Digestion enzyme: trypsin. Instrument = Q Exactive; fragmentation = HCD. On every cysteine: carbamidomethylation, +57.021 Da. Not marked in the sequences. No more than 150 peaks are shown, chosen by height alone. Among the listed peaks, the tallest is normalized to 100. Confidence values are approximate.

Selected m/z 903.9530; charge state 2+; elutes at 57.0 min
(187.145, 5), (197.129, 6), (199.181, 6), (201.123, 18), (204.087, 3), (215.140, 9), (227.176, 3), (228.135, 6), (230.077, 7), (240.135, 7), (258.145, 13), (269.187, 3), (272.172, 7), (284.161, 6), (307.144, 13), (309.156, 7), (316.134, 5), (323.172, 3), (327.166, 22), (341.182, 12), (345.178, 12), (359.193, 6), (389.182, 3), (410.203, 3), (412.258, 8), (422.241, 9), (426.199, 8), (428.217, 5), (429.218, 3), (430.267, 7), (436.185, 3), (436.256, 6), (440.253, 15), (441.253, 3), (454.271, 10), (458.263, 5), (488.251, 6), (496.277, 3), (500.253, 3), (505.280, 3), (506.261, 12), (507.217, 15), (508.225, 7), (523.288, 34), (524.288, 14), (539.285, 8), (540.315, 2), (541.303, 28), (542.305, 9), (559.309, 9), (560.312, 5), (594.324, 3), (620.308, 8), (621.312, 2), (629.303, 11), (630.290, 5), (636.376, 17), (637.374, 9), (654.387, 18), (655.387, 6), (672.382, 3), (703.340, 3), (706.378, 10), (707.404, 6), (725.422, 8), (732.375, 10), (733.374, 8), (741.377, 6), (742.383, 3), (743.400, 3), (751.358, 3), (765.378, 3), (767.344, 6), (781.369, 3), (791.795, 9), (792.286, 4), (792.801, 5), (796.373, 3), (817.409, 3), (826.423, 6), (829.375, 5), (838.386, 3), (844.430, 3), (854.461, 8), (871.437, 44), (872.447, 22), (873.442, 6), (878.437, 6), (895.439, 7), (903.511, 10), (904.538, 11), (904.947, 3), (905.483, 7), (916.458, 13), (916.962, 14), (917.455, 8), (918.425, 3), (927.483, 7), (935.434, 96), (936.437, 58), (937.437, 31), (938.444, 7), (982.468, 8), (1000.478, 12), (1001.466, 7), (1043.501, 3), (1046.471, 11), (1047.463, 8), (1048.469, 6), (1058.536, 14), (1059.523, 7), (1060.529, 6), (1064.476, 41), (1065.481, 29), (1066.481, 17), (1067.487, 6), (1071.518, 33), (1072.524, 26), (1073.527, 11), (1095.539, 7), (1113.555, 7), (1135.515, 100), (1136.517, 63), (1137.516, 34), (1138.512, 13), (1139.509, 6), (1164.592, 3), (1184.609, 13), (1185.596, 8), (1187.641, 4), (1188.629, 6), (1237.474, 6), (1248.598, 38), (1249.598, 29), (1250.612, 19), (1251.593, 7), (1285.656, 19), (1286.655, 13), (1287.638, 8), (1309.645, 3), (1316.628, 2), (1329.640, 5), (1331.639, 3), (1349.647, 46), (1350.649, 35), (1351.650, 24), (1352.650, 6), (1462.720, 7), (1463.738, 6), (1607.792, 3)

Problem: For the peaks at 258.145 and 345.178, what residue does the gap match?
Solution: Taking the difference yields 87.033, in agreement with serine (S), residue mass 87.032.

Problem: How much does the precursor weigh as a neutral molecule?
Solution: 1805.891 Da, i.e. (m/z − 1.00728) × 2.

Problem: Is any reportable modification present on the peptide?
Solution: Yes, it is modified: oxidation on M12.

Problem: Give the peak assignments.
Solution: 307.144 is y2 +CK, 436.185 is y3 +E, 620.308 is y5 +IA, 767.344 is y6 +M[Oxidation], 838.386 is y7 +A, 935.434 is y8 +P, 1064.476 is y9 +E, 1135.515 is y10 +A, 1248.598 is y11 +I, 1349.647 is y12 +T, 1462.720 is y13 +L, 201.123 is b2 +SL, 258.145 is b3 +G, 345.178 is b4 +S, 458.263 is b5 +L, 559.309 is b6 +T, 871.437 is y8-CH4SO, 1000.478 is y9-CH4SO, 1046.471 is y9-H2O, 1071.518 is y10-CH4SO, 1285.656 is y12-CH4SO, 1331.639 is y12-H2O, 240.135 is b3-H2O, 327.166 is b4-H2O, 440.253 is b5-H2O, 541.303 is b6-H2O, 654.387 is b7-H2O, 725.422 is b8-H2O, 854.461 is b9-H2O, 430.267 is a5, 895.439 is prec-NH3++, 187.145 is int(LT-CO), 197.129 is int(LT-H2O), 215.140 is int(LT), 316.134 is int(PAM[Oxidation]), 359.193 is int(GSLT), 429.218 is int(PAM[Oxidation]I), 500.253 is int(PAM[Oxidation]IA), 441.253 is b5-H2O iso1, 542.305 is b6-H2O iso1, 560.312 is b6 iso1, 621.312 is y5 iso1, 655.387 is b7-H2O iso1, 872.447 is y8-CH4SO iso1, 936.437 is y8 iso1, 937.437 is y8 iso2, 938.444 is y8 iso3, 1065.481 is y9 iso1, 1066.481 is y9 iso2, 1067.487 is y9 iso3, 1072.524 is y10-CH4SO iso1, 1073.527 is y10-CH4SO iso2, 1136.517 is y10 iso1, 1137.516 is y10 iso2, 1138.512 is y10 iso3, 1249.598 is y11 iso1, 1286.655 is y12-CH4SO iso1, 1350.649 is y12 iso1, 1351.650 is y12 iso2, 1352.650 is y12 iso3

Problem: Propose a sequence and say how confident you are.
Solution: SLGSLTIAEPAM[Oxidation]IAECK
Estimated confidence: 99%
Lower-ranked matches: none

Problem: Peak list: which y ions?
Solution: y2, y3, y5, y6, y7, y8, y9, y10, y11, y12 and y13.

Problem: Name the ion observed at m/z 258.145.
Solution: The ion at m/z 258.145 is b3, corresponding to the first 3 residues (SLG), charge 1+.